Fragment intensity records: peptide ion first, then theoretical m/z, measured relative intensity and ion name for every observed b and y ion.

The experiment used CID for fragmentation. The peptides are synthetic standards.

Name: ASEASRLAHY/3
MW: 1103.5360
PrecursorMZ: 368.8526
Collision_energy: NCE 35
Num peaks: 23
159.076 10 b2
160.074 1 y2²⁺
182.081 2 y1
252.134 1 y4²⁺
288.119 1 b3
301.648 1 b6²⁺
319.140 3 y2
330.185 1 y5²⁺
358.190 1 b7²⁺
373.701 1 y6²⁺
390.177 1 y3
409.219 22 y7²⁺
446.188 1 b5
462.238 2 b9²⁺
473.741 100 y8²⁺
503.261 1 y4
517.257 26 y9²⁺
602.289 1 b6
659.362 1 y5
715.373 1 b7
746.394 1 y6
786.410 1 b8
817.432 1 y7

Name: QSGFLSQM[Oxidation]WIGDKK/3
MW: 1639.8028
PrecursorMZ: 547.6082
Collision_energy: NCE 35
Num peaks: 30
147.113 1 y1
195.621 1 y3²⁺
216.098 4 b2
224.132 1 y4²⁺
273.119 2 b3
275.208 39 y2
280.674 2 y5²⁺
373.713 5 y6²⁺
390.235 3 y3
420.188 2 b4
447.231 27 y7²⁺
447.256 27 y4
511.260 21 y8²⁺
533.272 11 b5
554.776 60 y9²⁺
560.340 8 y5
611.318 100 y10²⁺
620.304 15 b6
684.853 7 y11²⁺
713.363 62 y12²⁺
746.420 15 y6
747.856 17 b13²⁺
748.362 14 b7
756.879 17 y13²⁺
893.455 11 y7
895.398 4 b8
1081.477 1 b9
1108.546 1 y9
1366.610 1 b12
1368.698 1 y11

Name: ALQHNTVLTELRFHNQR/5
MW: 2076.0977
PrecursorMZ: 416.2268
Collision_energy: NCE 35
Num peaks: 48
152.092 1 y2²⁺
175.119 4 y1
185.128 25 b2
185.431 25 y4³⁺
209.114 1 y3²⁺
225.627 1 b4²⁺
234.454 1 y5³⁺
277.643 1 y4²⁺
282.648 1 b5²⁺
286.488 2 y6³⁺
303.178 2 y2
313.187 1 b3
324.182 36 y7³⁺
333.172 6 b6²⁺
351.178 1 y5²⁺
367.197 1 y8³⁺
382.706 7 b7²⁺
400.879 15 y9³⁺
429.228 1 y6²⁺
438.574 100 y10³⁺
450.246 1 b4
471.597 16 y11³⁺
485.770 6 y7²⁺
508.616 1 b13³⁺
543.294 4 y13³⁺
550.291 9 y8²⁺
554.279 3 y4
554.293 3 b10²⁺
554.302 3 b14³⁺
564.289 2 b5
588.980 3 y14³⁺
592.316 1 b15³⁺
600.815 32 y9²⁺
610.835 1 b11²⁺
631.666 2 y15³⁺
657.357 14 y10²⁺
665.337 3 b6
669.361 1 y16³⁺
688.886 1 b12²⁺
701.348 1 y5
706.891 1 y11²⁺
757.415 1 y12²⁺
762.420 1 b13²⁺
764.405 1 b7
814.437 1 y13²⁺
857.449 1 y6
877.489 1 b8
970.533 1 y7

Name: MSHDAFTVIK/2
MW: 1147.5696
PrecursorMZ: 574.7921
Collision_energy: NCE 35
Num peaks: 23
219.080 1 b2
260.197 3 y2
304.194 1 y5²⁺
345.139 1 b6²⁺
356.139 3 b3
359.265 1 y3
395.663 1 b7²⁺
397.226 1 y7²⁺
445.197 1 b8²⁺
460.313 2 y4
465.756 100 y8²⁺
471.166 4 b4
509.272 20 y9²⁺
542.203 6 b5
607.381 4 y5
678.419 10 y6
689.271 2 b6
790.319 2 b7
793.445 21 y7
889.387 6 b8
930.504 5 y8
1002.471 6 b9
1017.536 4 y9

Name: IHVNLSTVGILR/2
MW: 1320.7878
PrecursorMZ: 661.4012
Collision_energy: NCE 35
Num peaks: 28
251.150 34 b2
288.203 4 y2
329.716 1 y6²⁺
350.219 24 b3
373.232 1 y7²⁺
401.287 3 y3
458.309 18 y4
461.261 1 b9²⁺
464.262 8 b4
486.795 1 y9²⁺
517.803 1 b10²⁺
536.330 1 y10²⁺
557.377 6 y5
574.345 1 b11²⁺
577.346 21 b5
604.859 51 y11²⁺
658.425 1 y6
664.378 1 b6
745.457 44 y7
765.425 3 b7
858.541 14 y8
864.494 12 b8
921.515 4 b9
972.584 67 y9
1034.599 6 b10
1071.652 100 y10
1147.683 4 b11
1208.711 1 y11

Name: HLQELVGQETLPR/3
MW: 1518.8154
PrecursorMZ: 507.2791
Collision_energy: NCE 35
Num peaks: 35
175.119 12 y1
190.108 1 b3²⁺
193.132 1 y3²⁺
251.150 12 b2
254.629 4 b4²⁺
272.172 54 y2
308.177 4 y5²⁺
311.171 15 b5²⁺
360.706 59 b6²⁺
372.206 19 y6²⁺
379.209 12 b3
385.256 35 y3
389.216 29 b7²⁺
400.717 45 y7²⁺
450.251 26 y8²⁺
453.246 24 b8²⁺
486.303 100 y4
506.793 1 y9²⁺
508.251 4 b4
517.767 58 b9²⁺
568.291 55 b10²⁺
571.314 4 y10²⁺
615.346 82 y5
621.336 63 b5
624.833 53 b11²⁺
635.344 43 y11²⁺
673.359 22 b12²⁺
720.404 84 b6
743.405 14 y6
777.425 14 b7
800.426 26 y7
899.495 5 y8
905.484 5 b8
1034.526 1 b9
1135.574 1 b10

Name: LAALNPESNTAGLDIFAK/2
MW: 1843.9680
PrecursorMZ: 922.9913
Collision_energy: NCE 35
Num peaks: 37
256.166 1 b3
365.218 6 y3
369.250 2 b4
468.263 1 y9²⁺
478.302 5 y4
483.293 11 b5
525.285 1 y10²⁺
580.345 1 b6
593.329 13 y5
633.322 1 y12²⁺
681.849 13 y13²⁺
706.413 3 y6
709.388 2 b7
738.870 10 y14²⁺
763.435 18 y7
795.412 4 y15²⁺
796.420 2 b8
830.931 8 y16²⁺
834.472 12 y8
866.449 2 y17²⁺
910.463 2 b9
935.520 7 y9
1011.511 3 b10
1049.563 8 y10
1082.548 4 b11
1136.595 9 y11
1139.569 2 b12
1252.653 4 b13
1265.637 4 y12
1362.690 100 y13
1367.680 4 b14
1476.733 22 y14
1480.764 4 b15
1589.817 1 y15
1627.833 2 b16
1660.854 1 y16
1698.870 1 b17

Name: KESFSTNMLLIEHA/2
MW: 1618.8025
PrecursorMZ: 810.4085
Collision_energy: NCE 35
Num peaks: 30
227.114 3 y2
258.145 5 b2
345.177 4 b3
356.156 24 y3
463.208 1 b8²⁺
469.241 33 y4
492.245 7 b4
521.273 17 y9²⁺
576.292 3 b10²⁺
579.277 5 b5
582.325 38 y5
638.324 1 y11²⁺
680.325 9 b6
695.409 27 y6
697.355 10 b12²⁺
746.361 8 y13²⁺
765.885 85 b13²⁺
794.368 10 b7
826.449 15 y7
925.408 15 b8
940.492 19 y8
1038.492 35 b9
1041.540 25 y9
1128.572 44 y10
1151.577 58 b10
1264.661 75 b11
1275.640 16 y11
1362.672 46 y12
1393.703 100 b12
1491.715 28 y13

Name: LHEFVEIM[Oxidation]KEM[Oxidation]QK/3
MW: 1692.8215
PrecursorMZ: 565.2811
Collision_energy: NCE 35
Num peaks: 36
190.600 1 b3²⁺
211.607 1 y3²⁺
251.150 29 b2
264.134 1 b4²⁺
275.171 1 y2
276.128 1 y4²⁺
340.176 1 y5²⁺
378.190 1 b6²⁺
380.193 8 b3
413.694 3 y6²⁺
422.207 2 y3
434.732 1 b7²⁺
470.236 16 y7²⁺
508.250 1 b8²⁺
534.757 3 y8²⁺
551.249 5 y4
572.297 1 b9²⁺
584.291 4 y9²⁺
626.330 6 b5
636.818 2 b10²⁺
657.825 20 y10²⁺
679.344 6 y5
710.336 1 b11²⁺
722.347 100 y11²⁺
755.372 11 b6
774.365 3 b12²⁺
790.876 5 y12²⁺
826.380 3 y6
868.456 3 b7
939.464 1 y7
1015.492 1 b8
1068.506 1 y8
1143.587 1 b9
1167.575 1 y9
1272.629 1 b10
1314.643 1 y10

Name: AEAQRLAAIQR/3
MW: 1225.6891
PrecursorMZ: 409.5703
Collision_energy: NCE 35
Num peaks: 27
152.092 1 y2²⁺
175.119 1 y1
201.087 11 b2
208.634 1 y3²⁺
244.153 1 y4²⁺
272.124 1 b3
278.646 1 b5²⁺
279.672 1 y5²⁺
303.178 3 y2
335.188 5 b6²⁺
336.214 1 y6²⁺
370.706 14 b7²⁺
400.183 2 b4
414.264 1 y7²⁺
416.262 5 y3
462.767 2 b9²⁺
478.293 5 y8²⁺
487.299 14 y4
513.812 100 y9²⁺
526.796 1 b10²⁺
556.284 1 b5
558.336 4 y5
578.333 6 y10²⁺
669.368 1 b6
671.420 1 y6
740.405 1 b7
811.442 1 b8

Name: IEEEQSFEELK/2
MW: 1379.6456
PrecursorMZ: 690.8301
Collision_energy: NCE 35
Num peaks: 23
243.134 25 b2
260.197 12 y2
333.179 1 y5²⁺
372.177 13 b3
389.239 17 y3
440.724 10 y7²⁺
501.219 15 b4
505.245 5 y8²⁺
518.282 29 y4
569.767 16 y9²⁺
629.278 24 b5
634.288 63 y10²⁺
665.350 26 y5
716.310 8 b6
752.383 59 y6
863.378 17 b7
880.441 33 y7
992.421 14 b8
1009.484 34 y8
1121.463 19 b9
1138.526 100 y9
1234.547 15 b10
1267.569 8 y10

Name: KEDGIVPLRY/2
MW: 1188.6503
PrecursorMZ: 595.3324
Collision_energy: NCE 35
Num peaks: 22
182.081 2 y1
258.145 10 b2
324.197 1 y5²⁺
338.182 4 y2
370.203 1 b7²⁺
373.172 31 b3
430.193 2 b4
451.266 2 y3
466.764 1 y8²⁺
504.795 24 b9²⁺
531.285 6 y9²⁺
543.277 22 b5
548.319 100 y4
642.346 40 b6
647.388 67 y5
739.398 1 b7
760.472 11 y6
817.493 64 y7
852.483 2 b8
932.520 54 y8
1008.584 4 b9
1061.563 50 y9

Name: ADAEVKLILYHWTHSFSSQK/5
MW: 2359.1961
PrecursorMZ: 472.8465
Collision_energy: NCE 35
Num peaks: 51
138.089 1 y2²⁺
147.113 6 y1
187.071 57 b2
225.121 4 y4²⁺
258.108 23 b3
274.136 2 y7³⁺
275.171 2 y2
342.172 38 y6²⁺
364.203 4 b7²⁺
387.151 37 b4
410.701 10 y7²⁺
418.568 10 b11³⁺
449.235 53 y4
461.225 33 y8²⁺
477.287 3 b9²⁺
486.219 8 b5
507.581 29 y12³⁺
554.265 43 y9²⁺
559.963 44 b14³⁺
582.970 71 y14³⁺
588.974 12 b15³⁺
596.304 17 y5
614.314 15 b6
622.794 100 y10²⁺
625.669 28 y15³⁺
627.348 19 b11²⁺
637.997 2 b16³⁺
658.691 30 y16³⁺
667.007 3 b17³⁺
683.336 23 y6
696.018 20 b18³⁺
701.706 18 y17³⁺
704.326 20 y11²⁺
725.385 8 y18³⁺
727.398 5 b7
738.704 1 b19³⁺
760.868 22 y12²⁺
763.727 1 y19³⁺
817.410 2 y13²⁺
820.395 2 y7
839.441 2 b14²⁺
840.483 2 b8
873.952 7 y14²⁺
882.957 3 b15²⁺
921.442 1 y8
937.999 1 y15²⁺
953.567 1 b9
956.491 1 b16²⁺
987.533 1 y16²⁺
1107.522 1 y9
1107.553 1 b19²⁺

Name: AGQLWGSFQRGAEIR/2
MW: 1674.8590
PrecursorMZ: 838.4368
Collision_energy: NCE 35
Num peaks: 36
257.124 2 b3
288.203 33 y2
370.208 4 b4
415.236 1 y7²⁺
417.246 2 y3
488.283 2 y4
488.770 2 y8²⁺
532.286 1 y9²⁺
545.304 16 y5
556.288 5 b5
560.797 3 y10²⁺
566.288 1 b10²⁺
613.309 3 b6
630.318 2 b12²⁺
653.836 5 y11²⁺
694.839 4 b13²⁺
700.341 2 b7
701.405 6 y6
710.378 8 y12²⁺
751.381 3 b14²⁺
774.408 13 y13²⁺
802.918 7 y14²⁺
829.464 100 y7
847.410 3 b8
975.468 3 b9
976.532 3 y8
1063.564 3 y9
1120.586 3 y10
1131.569 11 b10
1188.591 3 b11
1259.628 7 b12
1306.665 2 y11
1388.671 87 b13
1419.749 1 y12
1501.755 16 b14
1547.808 1 y13